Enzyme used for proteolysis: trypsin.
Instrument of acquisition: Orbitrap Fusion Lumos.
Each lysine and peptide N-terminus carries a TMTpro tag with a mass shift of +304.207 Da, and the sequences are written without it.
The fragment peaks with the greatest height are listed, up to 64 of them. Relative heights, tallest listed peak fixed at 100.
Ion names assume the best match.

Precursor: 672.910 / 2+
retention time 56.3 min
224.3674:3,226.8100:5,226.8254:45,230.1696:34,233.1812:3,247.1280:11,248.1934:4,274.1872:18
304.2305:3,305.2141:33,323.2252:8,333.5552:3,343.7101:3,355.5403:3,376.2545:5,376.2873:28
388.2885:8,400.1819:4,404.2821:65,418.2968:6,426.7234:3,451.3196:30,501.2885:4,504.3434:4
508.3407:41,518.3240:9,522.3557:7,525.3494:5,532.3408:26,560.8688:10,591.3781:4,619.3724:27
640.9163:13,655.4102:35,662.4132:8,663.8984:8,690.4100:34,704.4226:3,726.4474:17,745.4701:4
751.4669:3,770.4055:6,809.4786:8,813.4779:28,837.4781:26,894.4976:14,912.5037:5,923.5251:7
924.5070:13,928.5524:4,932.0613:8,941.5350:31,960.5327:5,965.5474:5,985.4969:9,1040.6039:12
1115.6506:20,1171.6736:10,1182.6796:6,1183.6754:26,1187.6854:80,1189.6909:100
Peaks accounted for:
| m/z | ion |
|---|---|
| 451.3196 | y1 |
| 508.3407 | y2 |
| 655.4102 | y3 |
| 726.4474 | y4 |
| 813.4779 | y5 |
| 941.5350 | y6 |
| 404.2821 | b1 |
| 532.3408 | b2 |
| 619.3724 | b3 |
| 690.4100 | b4 |
| 837.4781 | b5 |
| 894.4976 | b6 |
| 923.5251 | y6-H2O |
| 924.5070 | y6-NH3 |
| 376.2873 | a1 |
| 504.3434 | a2 |
| 591.3781 | a3 |
| 662.4132 | a4 |
| 809.4786 | a5 |
| 663.8984 | precursor-H2O^2 |
| 305.2141 | intact tag |
Potential peptides:
- VQSAFGK | 99%
Monoisotopic mass: 1343.8058 Da; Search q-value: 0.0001; Order taken from the database: none